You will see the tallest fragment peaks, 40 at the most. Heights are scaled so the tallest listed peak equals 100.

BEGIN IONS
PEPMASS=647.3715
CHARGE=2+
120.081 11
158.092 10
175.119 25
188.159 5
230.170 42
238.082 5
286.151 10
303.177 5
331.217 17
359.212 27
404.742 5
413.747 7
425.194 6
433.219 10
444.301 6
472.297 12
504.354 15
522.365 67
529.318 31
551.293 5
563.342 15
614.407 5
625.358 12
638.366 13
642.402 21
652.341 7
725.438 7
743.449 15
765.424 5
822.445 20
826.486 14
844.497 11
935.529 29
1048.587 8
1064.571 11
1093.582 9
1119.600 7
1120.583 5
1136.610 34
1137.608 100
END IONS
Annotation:
cleaved tag: 230.170
b3: 529.318
y9: 935.529
b1: 359.212
y1: 175.119
b4: 642.402
y8: 822.445
a1: 331.217
b5: 743.449
b6-H2O: 826.486
precursor-H2O²⁺: 638.366
b2: 472.297
imm F: 120.081
b6: 844.497
y3-NH3: 286.151
y4-NH3: 433.219
y1-NH3: 158.092
b8: 1048.587
y6: 652.341
b5-H2O: 725.438
a2: 444.301
a4: 614.407
y7: 765.424
y3: 303.177
y5: 551.293
Putative IDs:
  [TMT6plex]-ELGITTFGAR | high, 99%
Formula: C55[13C]4H97N14[15N]O17
Error: -0.5 ppm
Explained intensity: 55%
Backbone bonds with an ion: 9 of 9
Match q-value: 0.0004
Protein match: Protein bicaudal C homolog 1 (Bicc1, Q99MQ1)
Organism: Mus musculus
Neutral mass: 1292.728 Da
Residues the ladder does not order: none

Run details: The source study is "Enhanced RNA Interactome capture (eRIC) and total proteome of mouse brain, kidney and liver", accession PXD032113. The sample was prepared from Mus musculus. The proteins were cleaved with trypsin. Analysis was carried out on Orbitrap Fusion Lumos.